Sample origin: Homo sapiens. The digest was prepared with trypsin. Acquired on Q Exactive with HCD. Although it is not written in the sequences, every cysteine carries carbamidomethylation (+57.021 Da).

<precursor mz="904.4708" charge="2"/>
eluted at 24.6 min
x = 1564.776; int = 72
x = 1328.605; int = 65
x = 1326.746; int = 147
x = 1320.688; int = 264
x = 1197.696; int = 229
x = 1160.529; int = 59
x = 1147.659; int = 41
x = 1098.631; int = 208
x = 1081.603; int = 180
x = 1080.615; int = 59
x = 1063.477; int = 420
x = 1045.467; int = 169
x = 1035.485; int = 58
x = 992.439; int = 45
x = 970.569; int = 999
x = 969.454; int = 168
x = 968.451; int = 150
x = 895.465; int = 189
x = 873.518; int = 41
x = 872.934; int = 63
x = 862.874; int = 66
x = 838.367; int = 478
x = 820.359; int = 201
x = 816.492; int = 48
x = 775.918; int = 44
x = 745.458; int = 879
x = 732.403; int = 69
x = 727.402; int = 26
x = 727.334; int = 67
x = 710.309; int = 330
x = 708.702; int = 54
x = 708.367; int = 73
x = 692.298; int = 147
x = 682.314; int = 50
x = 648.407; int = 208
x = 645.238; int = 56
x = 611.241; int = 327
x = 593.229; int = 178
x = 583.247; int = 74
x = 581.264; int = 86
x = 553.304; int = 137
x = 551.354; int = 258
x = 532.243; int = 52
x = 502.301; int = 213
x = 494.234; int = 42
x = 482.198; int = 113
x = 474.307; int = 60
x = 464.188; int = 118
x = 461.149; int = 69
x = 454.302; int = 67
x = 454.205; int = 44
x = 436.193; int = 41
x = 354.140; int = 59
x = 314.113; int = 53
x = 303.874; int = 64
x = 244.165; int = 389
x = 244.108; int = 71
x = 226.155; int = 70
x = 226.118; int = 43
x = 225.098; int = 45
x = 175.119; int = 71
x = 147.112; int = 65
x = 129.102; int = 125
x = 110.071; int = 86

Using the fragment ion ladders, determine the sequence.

A precursor at m/z 904.4708 with charge 2+ means a neutral mass of 1806.927 Da.

Series: y; read from: C-terminus; start: water plus a proton (19.018):
y1 147.112: +128.094 = K
y2 244.165: +97.053 = P
y4 454.302: +210.137 = possibly L/I + P (order not shown)
y5 551.354: +97.052 = P
y6 648.407: +97.053 = P
y7 745.458: +97.051 = P
y8 816.492: +71.034 = A
y9 873.518: +57.026 = G
y10 970.569: +97.051 = P
y11 1098.631: +128.062 = Q
y12 1197.696: +99.065 = V
y13 1326.746: +129.050 = E
From the last y ion to the whole peptide (MH+): 481.19 = a gap, left open

The b series goes from the N-terminus, and its starting value is a proton (1.007):
b? 482.198: +481.191 = a gap, left open
b? 611.241: +129.043 = E
b? 710.309: +99.068 = V
b? 838.367: +128.058 = Q
b? 992.439: +154.072 = possibly G + P (order not shown)
b? 1063.477: +71.038 = A
b? 1160.529: +97.052 = P
b? 1564.776: +404.247 = a gap, left open
Between the last b ion and the whole peptide (MH+ - H2O): 225.15 = possibly K + P (order not shown)

What the steps support is [481.191]EVQPGAPPP[210.137]PK; they leave the rest open.

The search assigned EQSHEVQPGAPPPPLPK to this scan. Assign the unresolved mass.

481.191 Da is EQSH, whose residues add up to 481.192.
210.137 Da is PL, whose residues add up to 210.137.
The whole peptide comes to 1806.926 Da, against 1806.927 measured.

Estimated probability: 99%
Identified fragments: y1 at 147.112; y2 at 244.165; y4 at 454.302; y5 at 551.354; y6 at 648.407; y7 at 745.458; y8 at 816.492; y9 at 873.518; y10 at 970.569; y11 at 1098.631; y12 at 1197.696; y13 at 1326.746; y14^2+ at 732.403; y15^2+ at 775.918; b4 at 482.198; b5 at 611.241; b6 at 710.309; b7 at 838.367; b9 at 992.439; b10 at 1063.477; b10^2+ at 532.243; b11 at 1160.529; b15 at 1564.776; y1-H2O at 129.102; y2-H2O at 226.155; y11-NH3 at 1081.603; b4-H2O at 464.188; b5-H2O at 593.229; b6-H2O at 692.298; b7-H2O at 820.359; b10-H2O at 1045.467; a4 at 454.205; a5 at 583.247; a6 at 682.314; a10 at 1035.485; p-H2O^2+ at 895.465; SH internal at 225.098; QP internal at 226.118; SHE internal at 354.140; HEVQ internal at 494.234; PPPPL internal at 502.301; imm. H at 110.071